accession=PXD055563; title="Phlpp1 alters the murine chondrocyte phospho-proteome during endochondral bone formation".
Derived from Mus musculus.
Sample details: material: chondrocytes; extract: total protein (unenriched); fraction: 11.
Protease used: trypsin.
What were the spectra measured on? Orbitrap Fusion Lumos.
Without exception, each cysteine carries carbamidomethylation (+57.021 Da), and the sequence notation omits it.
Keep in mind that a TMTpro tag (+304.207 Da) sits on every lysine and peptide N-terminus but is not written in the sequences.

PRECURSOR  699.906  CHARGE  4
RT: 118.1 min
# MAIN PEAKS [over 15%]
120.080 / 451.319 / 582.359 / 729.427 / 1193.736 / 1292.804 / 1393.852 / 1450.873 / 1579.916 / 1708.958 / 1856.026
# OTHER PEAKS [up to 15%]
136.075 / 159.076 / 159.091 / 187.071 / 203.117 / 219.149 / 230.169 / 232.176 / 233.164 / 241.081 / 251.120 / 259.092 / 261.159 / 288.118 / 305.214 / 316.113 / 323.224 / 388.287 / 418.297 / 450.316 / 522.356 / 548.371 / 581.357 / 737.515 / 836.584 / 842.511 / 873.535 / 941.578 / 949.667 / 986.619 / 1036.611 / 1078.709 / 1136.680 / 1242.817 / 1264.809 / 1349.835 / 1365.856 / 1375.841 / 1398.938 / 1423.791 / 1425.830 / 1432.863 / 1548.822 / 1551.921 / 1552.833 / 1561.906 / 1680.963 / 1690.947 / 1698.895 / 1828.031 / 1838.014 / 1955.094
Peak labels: imm. F = 120.080, int(TG) = 159.076, int(GE) = 187.071, int(LF-CO) = 233.164, int(EE-H2O) = 241.081, int(EE) = 259.092, int(LF) = 261.159, int(TGE) = 288.118, tag ion = 305.214, int(GEE) = 316.113, y1+ = 451.319, y2+ = 582.359, y3+ = 729.427, b1+ = 737.515, b2+ = 836.584, y4+ = 842.511, y5+ = 941.578, b3+ = 949.667, b4+ = 1078.709, b5+ = 1193.736, a6+ = 1264.809, b6+ = 1292.804, a7+ = 1365.856, b7-H2O+ = 1375.841, b7+ = 1393.852, b8-H2O+ = 1432.863, b8+ = 1450.873, a9+ = 1551.921, b9-H2O+ = 1561.906, b9+ = 1579.916, a10+ = 1680.963, b10-H2O+ = 1690.947, b10+ = 1708.958, a11+ = 1828.031, b11-H2O+ = 1838.014, b11+ = 1856.026, b12+ = 1955.094
Best match: KVLEDVTGEEFVLFMK
P(correct): 99%
Runners-up: none
Modifications: only the fixed ones
Molecular formula: C111[13C]21H213N21[15N]6O35S
Intensity explained: 90%
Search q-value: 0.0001
Source protein: Apoptosis inhibitor 5 (Api5, O35841)
Protein positions: 181-196